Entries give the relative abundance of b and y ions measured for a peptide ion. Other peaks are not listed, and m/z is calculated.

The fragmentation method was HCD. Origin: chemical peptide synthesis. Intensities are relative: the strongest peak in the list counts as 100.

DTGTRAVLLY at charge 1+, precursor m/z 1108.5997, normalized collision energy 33
375.1510 2 b4
531.2521 12 b5
602.2892 3 b6
701.3577 4 b7
734.4559 2 y6
814.4418 7 b8
892.5251 4 y8
927.5258 16 b9
993.5728 100 y9

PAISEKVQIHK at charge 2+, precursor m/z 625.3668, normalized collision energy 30
147.1128 33 y1
169.0972 100 b2
282.1812 26 b3
284.1717 34 y2
369.2133 5 b4
397.2558 12 y3
498.2558 6 b5
525.3143 14 y4
541.3218 43 y9++
552.3140 40 b10++
576.8404 38 y10++
624.3828 13 y5
626.3508 12 b6
725.4192 10 b7
752.4777 19 y6
853.4778 13 b8
881.5203 15 y7
966.5618 28 b9
968.5524 76 y8
1081.6365 31 y9
1103.6207 7 b10
1152.6736 13 y10

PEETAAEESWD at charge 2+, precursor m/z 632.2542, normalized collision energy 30
134.0448 44 y1
227.1026 37 b2
320.1241 93 y2
356.1452 100 b3
407.1561 21 y3
457.1929 41 b4
528.2300 51 b5
599.2672 77 b6
728.3098 63 b7
857.3523 46 b8
944.3843 64 b9

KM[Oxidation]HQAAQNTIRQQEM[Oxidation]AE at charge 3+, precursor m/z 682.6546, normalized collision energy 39
148.0604 100 y1
207.1019 1 b3++
219.0975 68 y2
271.1312 20 b4++
276.1376 13 b2
306.6497 30 b5++
342.1683 26 b6++
366.1329 11 y3
406.1976 21 b7++
413.1966 14 b3
463.2191 15 b8++
513.7429 8 b9++
541.2551 12 b4
570.2849 4 b10++
612.2922 12 b5
648.3355 10 b11++
683.3293 18 b6
712.3648 24 b12++
776.3940 28 b13++
811.3879 7 b7
840.9153 29 b14++
907.3938 9 y7
914.4330 4 b15++
925.4308 4 b8

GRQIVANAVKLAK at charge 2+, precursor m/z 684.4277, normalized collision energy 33
147.1128 27 y1
214.1299 5 b2
218.1499 18 y2
331.2340 27 y3
370.2141 7 b7++
405.7327 23 b8++
455.2725 7 b4
459.3289 16 y4
519.3143 5 b10++
554.3409 16 b5
575.8564 61 b11++
611.3749 32 b12++
625.3780 5 b6
739.4210 14 b7
810.4581 48 b8
909.5265 100 b9
1037.6215 39 b10
1150.7054 9 b11